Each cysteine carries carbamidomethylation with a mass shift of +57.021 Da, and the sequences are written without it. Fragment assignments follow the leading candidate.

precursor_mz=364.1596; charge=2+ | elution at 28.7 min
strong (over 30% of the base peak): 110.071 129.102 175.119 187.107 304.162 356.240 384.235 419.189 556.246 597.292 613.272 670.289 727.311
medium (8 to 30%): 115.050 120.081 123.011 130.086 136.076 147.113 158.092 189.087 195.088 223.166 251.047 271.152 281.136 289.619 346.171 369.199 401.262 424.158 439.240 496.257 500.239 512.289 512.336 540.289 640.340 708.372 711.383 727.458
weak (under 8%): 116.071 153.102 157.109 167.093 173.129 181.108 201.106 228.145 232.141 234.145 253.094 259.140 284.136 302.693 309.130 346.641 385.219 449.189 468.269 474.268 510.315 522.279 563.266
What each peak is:
| m/z | ion |
|---|---|
| 175.12 | y1 |
| 304.16 | y2 |
| 419.19 | y3 |
| 556.25 | y4 |
| 613.27 | y5 |
| 670.29 | y6 |
| 115.05 | b2 |
| 309.13 | b4 |
| 424.16 | b5 |
| 157.11 | y1-H2O |
| 158.09 | y1-NH3 |
| 281.14 | a4 |
| 727.31 | precursor |
| 110.07 | immonium H |
Interpretation: GGGHDER [confident]
Explained intensity: 39%
Bonds covered: 6 of 6
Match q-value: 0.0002
Specificity: one end was not made by the enzyme
Residues whose order the peaks leave open: none

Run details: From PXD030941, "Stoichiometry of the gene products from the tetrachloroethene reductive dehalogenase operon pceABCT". The proteins were cleaved with trypsin. Spectra were acquired on Orbitrap Exploris 480.